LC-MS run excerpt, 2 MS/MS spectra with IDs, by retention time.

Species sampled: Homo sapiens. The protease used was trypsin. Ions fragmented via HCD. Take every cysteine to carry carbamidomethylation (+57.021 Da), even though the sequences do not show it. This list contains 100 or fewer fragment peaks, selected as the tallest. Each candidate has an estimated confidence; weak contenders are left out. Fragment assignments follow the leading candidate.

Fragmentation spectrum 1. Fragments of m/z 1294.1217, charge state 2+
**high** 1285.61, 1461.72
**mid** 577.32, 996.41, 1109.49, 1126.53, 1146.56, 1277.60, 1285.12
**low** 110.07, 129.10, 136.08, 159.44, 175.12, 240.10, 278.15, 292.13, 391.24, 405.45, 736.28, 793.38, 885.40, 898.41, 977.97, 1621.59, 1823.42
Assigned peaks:
278.15  y2 +MK
391.24  y3 +L
577.32  y4 +W
793.38  y6 +SE
1461.72  y12
977.97  y16++
292.13  b2 +QY
898.41  b8
1126.53  b10 +DI
129.10  y1-H2O
996.41  b9-NH3
1109.49  b10-NH3
1277.60  b12-NH3
1146.56  b20-H2O++
1285.12  p-H2O++
1285.61  p-NH3++
110.07  imm H
136.08  imm Y
Top candidate: QYQAAAHQDIPAMQQLSEWLMK
Probability: 0.90
Other candidates: none in contention
Modifications: none; Order not fixed by the main ion series: Q1-Y2, Q3-A6, H7-Q8, D9-I10, P11-L16, S17-E18, M21-K22

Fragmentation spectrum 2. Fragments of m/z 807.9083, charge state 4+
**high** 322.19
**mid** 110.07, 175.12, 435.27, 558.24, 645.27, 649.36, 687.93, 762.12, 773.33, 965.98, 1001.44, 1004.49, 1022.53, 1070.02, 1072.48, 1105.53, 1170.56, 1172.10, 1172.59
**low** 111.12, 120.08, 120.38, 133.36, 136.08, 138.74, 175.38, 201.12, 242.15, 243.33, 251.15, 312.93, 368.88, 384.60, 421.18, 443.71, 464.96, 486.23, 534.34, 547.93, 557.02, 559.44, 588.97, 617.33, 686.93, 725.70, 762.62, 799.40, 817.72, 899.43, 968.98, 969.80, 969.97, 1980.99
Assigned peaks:
175.12  y1 +R
421.18  y3 +MD
558.24  y4 +H
645.27  y5 +S
773.33  y6 +Q
443.71  y7++ +I
1001.44  y8 +D
1072.48  y9 +A
968.98  y17++
1004.49  y18++ +A
1070.02  y19++ +M
1105.53  y20++ +A
322.19  b3 +ALH
435.27  b4 +L
534.34  b5 +V
649.36  b6 +D
965.98  b18++
1022.53  b19++ +I
1172.10  b22++ +LAD
201.12  VT internal
242.15  IQ internal
251.15  LH internal
110.07  imm H
Top candidate: ALHLVDIQEAMATAHVTEILADIQSHMDR
Probability: 0.99
Other candidates: none in contention
Modifications: none; Order not fixed by the main ion series: A1-H3, I7-E9, T13-E18, M27-D28